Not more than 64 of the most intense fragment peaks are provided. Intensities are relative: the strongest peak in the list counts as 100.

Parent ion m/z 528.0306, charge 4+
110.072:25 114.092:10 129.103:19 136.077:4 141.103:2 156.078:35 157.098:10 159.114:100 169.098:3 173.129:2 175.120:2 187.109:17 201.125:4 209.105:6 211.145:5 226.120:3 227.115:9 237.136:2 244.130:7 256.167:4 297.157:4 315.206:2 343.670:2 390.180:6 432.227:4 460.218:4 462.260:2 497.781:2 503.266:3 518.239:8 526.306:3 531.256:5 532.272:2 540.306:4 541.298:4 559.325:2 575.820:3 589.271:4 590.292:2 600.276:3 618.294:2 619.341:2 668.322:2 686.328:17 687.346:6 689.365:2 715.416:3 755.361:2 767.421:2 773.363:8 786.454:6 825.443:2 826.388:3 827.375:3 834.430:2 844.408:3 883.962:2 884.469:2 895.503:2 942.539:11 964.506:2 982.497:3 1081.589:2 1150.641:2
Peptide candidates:
- SVGVVTTTRVQHASPAGAYAH - confident, 99%
Modified residues: none
Molecular formula: C91H145N29O29
Calculated mass: 2108.0763 Da
Share of listed intensity explained: 74%
Protein match: Alkaline phosphatase, germ cell type (ALPG, P10696)
Location: 161-181
Protein's organism: Homo sapiens
Measured neutral mass: 2108.093 Da
Residues whose order the peaks leave open: S1-V2, T6-H12, G17-A18
Explained peaks: 110.072 imm H; 129.103 int(VG-CO); 136.077 imm Y; 156.078 y1; 157.098 int(VG); 159.114 a2; 169.098 b2-H2O; 173.129 int(VT-CO); 187.109 b2; 201.125 int(VT); 209.105 y2-H2O; 226.120 b3-H2O; 227.115 y2; 244.130 b3; 256.167 int(VGV); 297.157 int(PAGA); 343.670 y7 2+; 390.180 y3; 518.239 y5; 531.256 int(PAGAYA); 589.271 y6; 686.328 y7; 755.361 y8-H2O; 773.363 y8; 826.388 y9-H2O; 834.430 y16 2+; 844.408 y9; 883.962 y17 2+; 884.469 y17 2+ isotope

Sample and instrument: Sample: Homo sapiens. How were the ions fragmented? By HCD.